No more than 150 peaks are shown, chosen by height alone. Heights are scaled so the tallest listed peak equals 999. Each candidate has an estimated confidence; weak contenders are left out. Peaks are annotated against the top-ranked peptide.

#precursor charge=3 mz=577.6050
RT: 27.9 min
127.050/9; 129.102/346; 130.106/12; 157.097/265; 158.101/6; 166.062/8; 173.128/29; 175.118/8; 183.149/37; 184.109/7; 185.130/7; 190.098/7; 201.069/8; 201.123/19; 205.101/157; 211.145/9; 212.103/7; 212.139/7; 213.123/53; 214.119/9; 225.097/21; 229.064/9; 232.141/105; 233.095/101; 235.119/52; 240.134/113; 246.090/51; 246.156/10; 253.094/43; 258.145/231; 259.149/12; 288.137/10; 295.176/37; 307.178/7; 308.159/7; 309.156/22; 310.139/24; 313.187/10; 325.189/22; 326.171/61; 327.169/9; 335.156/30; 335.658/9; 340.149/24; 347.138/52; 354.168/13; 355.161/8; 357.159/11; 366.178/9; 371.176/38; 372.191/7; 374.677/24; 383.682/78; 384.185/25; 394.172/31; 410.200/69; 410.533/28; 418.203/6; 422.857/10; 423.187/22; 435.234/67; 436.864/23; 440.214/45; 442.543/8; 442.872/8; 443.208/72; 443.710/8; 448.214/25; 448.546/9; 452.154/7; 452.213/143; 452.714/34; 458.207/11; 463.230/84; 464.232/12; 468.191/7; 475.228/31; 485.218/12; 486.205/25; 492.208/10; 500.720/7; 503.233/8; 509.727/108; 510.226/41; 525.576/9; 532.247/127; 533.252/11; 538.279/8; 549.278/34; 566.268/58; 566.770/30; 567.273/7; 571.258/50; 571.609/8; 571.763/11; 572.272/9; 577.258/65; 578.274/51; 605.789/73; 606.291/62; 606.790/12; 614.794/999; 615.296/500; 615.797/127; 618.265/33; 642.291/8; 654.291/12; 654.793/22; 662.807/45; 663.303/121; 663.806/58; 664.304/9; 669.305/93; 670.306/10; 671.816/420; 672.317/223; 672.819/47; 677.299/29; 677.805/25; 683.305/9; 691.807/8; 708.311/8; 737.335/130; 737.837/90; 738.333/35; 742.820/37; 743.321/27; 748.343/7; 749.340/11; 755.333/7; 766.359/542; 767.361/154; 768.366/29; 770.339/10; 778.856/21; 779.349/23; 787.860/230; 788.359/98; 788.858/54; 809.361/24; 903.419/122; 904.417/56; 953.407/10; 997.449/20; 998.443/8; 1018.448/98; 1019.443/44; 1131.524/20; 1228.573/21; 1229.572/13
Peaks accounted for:
- y1 +R, 175.118
- y2 +G, 232.141
- y4 +GE, 418.203
- y5 +G, 475.228
- y6 +G, 532.247
- y7 +H, 669.305
- y7++, 335.156
- y8 +P, 766.359
- y8++, 383.682
- y9 +H, 903.419
- y9++, 452.213
- y10 +D, 1018.448
- y10++, 509.727
- y11 +I, 1131.524
- y11++, 566.268
- y12 +P, 1228.573
- y12++, 614.794
- y13++ +N, 671.816
- y14++ +M, 737.335
- y15++ +T, 787.860
- y15+++, 525.576
- b2 +GV, 157.097
- b3 +T, 258.145
- b5 +MN, 503.233
- b16++, 778.856
- y8-H2O, 748.343
- y8-H2O++, 374.677
- y9-H2O++, 443.208
- y10-H2O++, 500.720
- y12-H2O++, 605.789
- y13-H2O++, 662.807
- y13-NH3++, 663.303
- y15-NH3++, 779.349
- b3-H2O, 240.134
- b4-H2O, 371.176
- b5-H2O, 485.218
- b5-NH3, 486.205
- b14-NH3++, 677.299
- b16-NH3++, 770.339
- a2, 129.102
- VT-CO internal, 173.128
- PI-CO internal, 183.149
- NP-CO internal, 184.109
- VT internal, 201.123
- TM-CO internal, 205.101
- PI internal, 211.145
- NP internal, 212.103
- DH-CO internal, 225.097
- TM internal, 233.095
- HP internal, 235.119
- MN internal, 246.090
- DH internal, 253.094
- NPI internal, 325.189
- PID internal, 326.171
- TMN internal, 347.138
- IDH internal, 366.178
- NPID internal, 440.214
- PIDH internal, 463.230
- a2 isotope, 130.106
- b2 isotope, 158.101
- b3 isotope, 259.149
- y7++ isotope, 335.658
- y8++ isotope, 384.185
- y9-H2O++ isotope, 443.710
- y9++ isotope, 452.714
- PIDH internal isotope, 464.232
- y10++ isotope, 510.226
- y6 isotope, 533.252
- y11++ isotope, 566.770
- y11++ 2nd isotope, 567.273
- y12-H2O++ isotope, 606.291
- y12-H2O++ 2nd isotope, 606.790
- y12++ isotope, 615.296
- y12++ 2nd isotope, 615.797
- y13-NH3++ isotope, 663.806
- y13-NH3++ 2nd isotope, 664.304
- y7 isotope, 670.306
- y13++ isotope, 672.317
- y13++ 2nd isotope, 672.819
- b14-NH3++ isotope, 677.805
- y14++ isotope, 737.837
- y14++ 2nd isotope, 738.333
- y8 isotope, 767.361
- y8 2nd isotope, 768.366
- y15++ isotope, 788.359
- y15++ 2nd isotope, 788.858
- y9 isotope, 904.417
- y10 isotope, 1019.443
- y12 isotope, 1229.572
Suggested sequence: GVTMNPIDHPHGGGEGR
Confidence in the match: very high
Formula: C71H111N25O24S
Intensity explained: 87%
Bond coverage: 14 of 16
Measured neutral mass: 1729.793 Da
Residues the ladder does not order: G1-V2, G14-E15

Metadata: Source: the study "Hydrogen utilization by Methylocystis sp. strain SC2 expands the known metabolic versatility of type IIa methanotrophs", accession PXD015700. The biological source of the sample is Methylocystis hydrogenophila. Conditions of this sample: strain: SC2; material: cells. The digest was prepared with trypsin. The instrument in this experiment was Q Exactive.